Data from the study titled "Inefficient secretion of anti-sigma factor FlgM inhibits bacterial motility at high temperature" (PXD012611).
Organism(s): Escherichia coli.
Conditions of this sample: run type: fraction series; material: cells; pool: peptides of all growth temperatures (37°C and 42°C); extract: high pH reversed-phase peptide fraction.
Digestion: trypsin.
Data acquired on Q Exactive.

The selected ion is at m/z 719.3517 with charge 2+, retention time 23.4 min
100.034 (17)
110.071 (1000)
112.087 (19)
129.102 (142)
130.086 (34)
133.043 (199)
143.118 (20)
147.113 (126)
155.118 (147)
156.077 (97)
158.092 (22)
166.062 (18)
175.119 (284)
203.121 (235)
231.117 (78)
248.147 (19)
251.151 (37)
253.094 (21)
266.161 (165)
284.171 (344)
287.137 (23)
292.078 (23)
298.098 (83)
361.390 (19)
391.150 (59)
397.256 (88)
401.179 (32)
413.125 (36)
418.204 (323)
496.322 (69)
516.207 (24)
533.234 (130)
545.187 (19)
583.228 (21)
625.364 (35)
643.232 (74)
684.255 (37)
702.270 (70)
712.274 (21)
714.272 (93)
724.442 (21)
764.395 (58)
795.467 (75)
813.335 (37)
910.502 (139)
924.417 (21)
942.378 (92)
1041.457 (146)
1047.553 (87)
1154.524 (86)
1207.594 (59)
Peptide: VMC(+57.02)HDAVEVLHK
Probability correct: 0.99
Modified residues: carbamidomethylation on C3
Formula: C61H100N18O18S2
Theoretical neutral mass: 1436.6904 Da
Matched intensity: 72%
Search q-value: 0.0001
Protein's organism: Escherichia coli
Observed mass: 1436.689 Da
Fragment assignments: 110.071 immonium H, 129.102 y_1-H2O, 130.086 y_1-NH3, 133.043 immonium C(cam), 147.113 y_1, 203.121 a_2, 231.117 b_2, 251.151 int(LH), 253.094 int(HD), 266.161 y_2-H2O, 284.171 y_2, 292.078 int(MC(+57.02)), 298.098 int(C(+57.02)H), 391.150 b_3, 397.256 y_3, 413.125 int(C(+57.02)HD), 496.322 y_4, 625.364 y_5, 643.232 b_5, 714.272 b_6, 724.442 y_6, 795.467 y_7, 813.335 b_7, 910.502 y_8, 942.378 b_8, 1041.457 b_9, 1047.553 y_9, 1154.524 b_10, 1207.594 y_10